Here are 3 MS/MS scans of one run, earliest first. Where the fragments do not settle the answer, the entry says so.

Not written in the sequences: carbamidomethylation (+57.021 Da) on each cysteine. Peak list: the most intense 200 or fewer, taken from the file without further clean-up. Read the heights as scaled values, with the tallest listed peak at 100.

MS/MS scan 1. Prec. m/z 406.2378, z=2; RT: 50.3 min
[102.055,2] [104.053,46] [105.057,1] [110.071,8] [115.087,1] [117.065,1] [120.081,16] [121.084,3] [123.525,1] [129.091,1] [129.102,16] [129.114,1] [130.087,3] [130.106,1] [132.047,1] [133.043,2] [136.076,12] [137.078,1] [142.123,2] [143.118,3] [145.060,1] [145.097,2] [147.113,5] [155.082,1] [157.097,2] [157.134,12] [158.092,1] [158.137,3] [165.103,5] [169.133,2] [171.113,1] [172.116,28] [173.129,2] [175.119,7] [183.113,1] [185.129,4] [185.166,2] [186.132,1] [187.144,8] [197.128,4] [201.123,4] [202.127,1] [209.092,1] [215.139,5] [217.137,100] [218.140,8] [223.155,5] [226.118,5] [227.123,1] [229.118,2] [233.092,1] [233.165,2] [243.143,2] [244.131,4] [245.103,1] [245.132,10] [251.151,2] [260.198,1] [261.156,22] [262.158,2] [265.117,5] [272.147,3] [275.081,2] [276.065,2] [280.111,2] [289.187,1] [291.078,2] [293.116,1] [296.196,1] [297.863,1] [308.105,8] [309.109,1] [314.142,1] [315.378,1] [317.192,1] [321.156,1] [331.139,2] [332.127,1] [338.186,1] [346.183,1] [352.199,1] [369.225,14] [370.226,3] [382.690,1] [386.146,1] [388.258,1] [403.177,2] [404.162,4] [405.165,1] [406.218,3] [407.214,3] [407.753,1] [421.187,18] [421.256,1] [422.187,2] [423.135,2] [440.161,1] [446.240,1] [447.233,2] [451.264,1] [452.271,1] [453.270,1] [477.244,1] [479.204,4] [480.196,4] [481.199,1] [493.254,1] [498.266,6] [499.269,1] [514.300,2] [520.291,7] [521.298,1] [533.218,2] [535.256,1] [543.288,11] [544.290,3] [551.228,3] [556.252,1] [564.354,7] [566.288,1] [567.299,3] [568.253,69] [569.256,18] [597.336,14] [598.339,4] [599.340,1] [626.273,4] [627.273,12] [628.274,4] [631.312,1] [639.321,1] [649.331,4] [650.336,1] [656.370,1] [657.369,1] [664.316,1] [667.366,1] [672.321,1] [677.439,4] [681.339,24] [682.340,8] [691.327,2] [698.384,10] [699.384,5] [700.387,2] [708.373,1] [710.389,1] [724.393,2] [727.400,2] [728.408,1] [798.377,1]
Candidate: ITVEPPR, moderate
Fragment annotation: y5 (597.336), y3 (369.225), y6 (698.384), a2 (187.144), y1 (175.119), y4 (498.266), b2 (215.139), y6 13C (699.384), y5 13C (598.339), b2-18 (197.128), y3 13C (370.226), y6 13C2 (700.387), immonium E (102.055), y3-17 (352.199), y1-17 (158.092), y4 13C (499.269), y5 13C2 (599.340), b3-18 (296.196), immonium R (129.114)

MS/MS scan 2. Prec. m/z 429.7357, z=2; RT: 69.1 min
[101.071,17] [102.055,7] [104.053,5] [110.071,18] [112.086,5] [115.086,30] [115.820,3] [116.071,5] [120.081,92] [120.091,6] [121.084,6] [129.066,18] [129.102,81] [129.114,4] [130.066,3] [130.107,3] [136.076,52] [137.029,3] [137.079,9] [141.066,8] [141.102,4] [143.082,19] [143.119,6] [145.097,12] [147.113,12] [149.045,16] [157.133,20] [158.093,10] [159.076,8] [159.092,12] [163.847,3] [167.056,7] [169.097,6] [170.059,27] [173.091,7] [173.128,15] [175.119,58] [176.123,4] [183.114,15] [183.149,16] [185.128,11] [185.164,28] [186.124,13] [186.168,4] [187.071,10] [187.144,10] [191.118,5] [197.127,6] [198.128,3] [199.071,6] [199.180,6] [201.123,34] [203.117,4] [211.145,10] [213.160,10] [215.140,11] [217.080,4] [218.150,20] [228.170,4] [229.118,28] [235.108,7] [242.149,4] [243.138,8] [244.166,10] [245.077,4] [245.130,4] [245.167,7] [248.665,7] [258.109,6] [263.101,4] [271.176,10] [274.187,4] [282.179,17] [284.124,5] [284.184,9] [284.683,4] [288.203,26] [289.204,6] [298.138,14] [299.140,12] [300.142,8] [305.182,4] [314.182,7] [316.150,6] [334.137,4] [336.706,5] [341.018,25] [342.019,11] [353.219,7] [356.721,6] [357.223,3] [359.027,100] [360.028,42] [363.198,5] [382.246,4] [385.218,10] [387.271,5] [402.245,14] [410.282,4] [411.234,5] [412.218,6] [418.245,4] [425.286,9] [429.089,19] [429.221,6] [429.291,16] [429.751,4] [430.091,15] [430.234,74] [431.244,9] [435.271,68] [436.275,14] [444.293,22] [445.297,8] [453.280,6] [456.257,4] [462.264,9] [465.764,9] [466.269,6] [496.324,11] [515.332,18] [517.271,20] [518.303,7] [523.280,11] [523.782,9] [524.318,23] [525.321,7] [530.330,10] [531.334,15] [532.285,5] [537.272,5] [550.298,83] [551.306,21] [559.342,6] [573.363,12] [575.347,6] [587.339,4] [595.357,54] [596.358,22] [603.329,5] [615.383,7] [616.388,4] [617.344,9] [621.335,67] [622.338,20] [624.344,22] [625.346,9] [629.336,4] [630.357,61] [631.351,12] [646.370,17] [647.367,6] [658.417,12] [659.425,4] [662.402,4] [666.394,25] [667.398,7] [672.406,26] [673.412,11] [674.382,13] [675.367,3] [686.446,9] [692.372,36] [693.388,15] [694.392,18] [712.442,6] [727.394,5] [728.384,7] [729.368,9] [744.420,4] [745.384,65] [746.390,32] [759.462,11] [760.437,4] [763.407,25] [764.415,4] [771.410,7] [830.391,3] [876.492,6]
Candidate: LDLDNIR, very strong
Calculated monoisotopic mass: 857.4607 Da
Bond coverage: 6 of 6
Fragment annotation: y6 (745.384), y5 (630.357), y1 (175.119), a2 (201.123), y6 13C (746.390), b2 (229.118), y2 (288.203), y4 (517.271), y3 (402.245), y1-17 (158.093), y3-17 (385.218), y2-17 (271.176), y2 13C (289.204), immonium R-17 (112.086), immonium R (129.114), y1 13C (176.123)
Further peaks fit a co-eluting peptide: AGGKPLAAADFLR, charge 3, m/z 429.58; its peaks: b2 (129.066), b4 (314.182), b5 (411.234), y3 (435.271), b6 (524.318), y4 (550.298), b7 (595.357), y5 (621.335), b8 (666.394), y6 (692.372), y7 (763.407), y8 (876.492)

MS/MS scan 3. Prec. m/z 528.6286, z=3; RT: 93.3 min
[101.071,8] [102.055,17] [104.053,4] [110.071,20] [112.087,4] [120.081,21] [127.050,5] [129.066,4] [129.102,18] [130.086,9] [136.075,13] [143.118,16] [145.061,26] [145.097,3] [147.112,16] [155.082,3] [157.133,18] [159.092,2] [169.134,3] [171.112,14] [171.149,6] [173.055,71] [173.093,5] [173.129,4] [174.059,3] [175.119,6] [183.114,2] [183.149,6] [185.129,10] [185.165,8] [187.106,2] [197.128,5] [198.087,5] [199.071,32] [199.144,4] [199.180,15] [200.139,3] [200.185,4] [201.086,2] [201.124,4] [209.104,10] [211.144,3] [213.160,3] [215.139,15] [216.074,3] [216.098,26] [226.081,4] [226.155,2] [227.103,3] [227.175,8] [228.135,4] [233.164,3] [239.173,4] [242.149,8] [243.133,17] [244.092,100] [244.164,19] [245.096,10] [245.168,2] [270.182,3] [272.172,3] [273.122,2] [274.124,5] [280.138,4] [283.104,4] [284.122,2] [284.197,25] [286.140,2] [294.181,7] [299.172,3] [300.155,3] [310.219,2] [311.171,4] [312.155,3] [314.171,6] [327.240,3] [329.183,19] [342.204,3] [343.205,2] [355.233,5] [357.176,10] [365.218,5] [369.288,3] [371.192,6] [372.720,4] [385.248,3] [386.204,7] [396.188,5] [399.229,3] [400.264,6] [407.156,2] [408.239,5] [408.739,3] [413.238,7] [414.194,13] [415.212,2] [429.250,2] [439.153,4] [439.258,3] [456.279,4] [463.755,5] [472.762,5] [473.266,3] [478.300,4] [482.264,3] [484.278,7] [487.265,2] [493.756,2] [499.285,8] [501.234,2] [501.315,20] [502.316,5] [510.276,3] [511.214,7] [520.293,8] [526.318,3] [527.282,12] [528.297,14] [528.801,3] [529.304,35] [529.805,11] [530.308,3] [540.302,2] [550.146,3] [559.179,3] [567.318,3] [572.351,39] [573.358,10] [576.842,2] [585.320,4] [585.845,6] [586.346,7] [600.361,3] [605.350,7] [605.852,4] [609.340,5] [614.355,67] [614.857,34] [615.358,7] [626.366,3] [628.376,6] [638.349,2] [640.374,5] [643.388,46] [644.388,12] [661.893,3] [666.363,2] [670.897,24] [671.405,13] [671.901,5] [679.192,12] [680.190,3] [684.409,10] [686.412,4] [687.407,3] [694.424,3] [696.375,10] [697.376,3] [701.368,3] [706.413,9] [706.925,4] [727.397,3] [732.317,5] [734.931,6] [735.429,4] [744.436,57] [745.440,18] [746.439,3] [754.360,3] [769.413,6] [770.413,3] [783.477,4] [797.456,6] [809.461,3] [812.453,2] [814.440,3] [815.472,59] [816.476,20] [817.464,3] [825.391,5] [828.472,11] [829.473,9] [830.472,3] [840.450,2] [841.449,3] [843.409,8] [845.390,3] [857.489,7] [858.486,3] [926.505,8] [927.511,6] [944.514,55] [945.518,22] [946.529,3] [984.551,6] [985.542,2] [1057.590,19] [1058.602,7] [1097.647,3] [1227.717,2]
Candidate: unknown

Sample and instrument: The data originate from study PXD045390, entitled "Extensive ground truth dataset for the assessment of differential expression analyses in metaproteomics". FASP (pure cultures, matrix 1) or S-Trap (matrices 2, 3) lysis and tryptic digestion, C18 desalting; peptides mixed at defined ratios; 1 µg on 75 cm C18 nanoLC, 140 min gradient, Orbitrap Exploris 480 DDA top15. The proteins were cleaved with trypsin. Instrument: Orbitrap Exploris 480, HCD.